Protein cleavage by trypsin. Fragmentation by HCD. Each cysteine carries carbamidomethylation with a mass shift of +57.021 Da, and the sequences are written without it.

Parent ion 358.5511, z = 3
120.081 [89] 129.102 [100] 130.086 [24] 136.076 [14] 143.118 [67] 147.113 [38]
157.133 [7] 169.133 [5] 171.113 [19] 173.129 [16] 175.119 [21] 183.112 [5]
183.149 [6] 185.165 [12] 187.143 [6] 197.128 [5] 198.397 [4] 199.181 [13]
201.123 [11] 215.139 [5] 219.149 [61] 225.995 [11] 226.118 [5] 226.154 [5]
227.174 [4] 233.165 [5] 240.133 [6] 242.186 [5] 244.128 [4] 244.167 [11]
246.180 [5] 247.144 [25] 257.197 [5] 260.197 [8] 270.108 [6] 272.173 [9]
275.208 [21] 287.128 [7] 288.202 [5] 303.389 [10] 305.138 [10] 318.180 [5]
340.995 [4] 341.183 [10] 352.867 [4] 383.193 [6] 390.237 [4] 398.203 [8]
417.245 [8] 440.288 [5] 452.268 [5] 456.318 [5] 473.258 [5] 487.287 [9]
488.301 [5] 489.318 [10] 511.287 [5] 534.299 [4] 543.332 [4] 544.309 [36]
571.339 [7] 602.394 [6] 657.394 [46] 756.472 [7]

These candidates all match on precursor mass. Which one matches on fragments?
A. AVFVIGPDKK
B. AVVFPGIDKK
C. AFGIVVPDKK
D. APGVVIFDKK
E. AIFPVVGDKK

Answer: A
Matching the b and y ions to the spectrum gives 10 for A, 7 for B, 4 for C, 4 for D and 3 for E.

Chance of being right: 0.99
Peaks accounted for:
- 147.113: y1
- 275.208: y2
- 390.237: y3
- 487.287: y4
- 544.309: y5
- 657.394: y6
- 452.268: y8^2+
- 171.113: b2
- 318.180: b3
- 417.245: b4
- 129.102: y1-H2O
- 130.086: y1-NH3
- 257.197: y2-H2O
- 143.118: a2
- 219.149: int VF-CO
- 244.128: int DK
- 247.144: int VF
- 270.108: int GPD
- 341.183: int PDK
- 383.193: int IGPD
- 398.203: int GPDK
- 120.081: Imm-F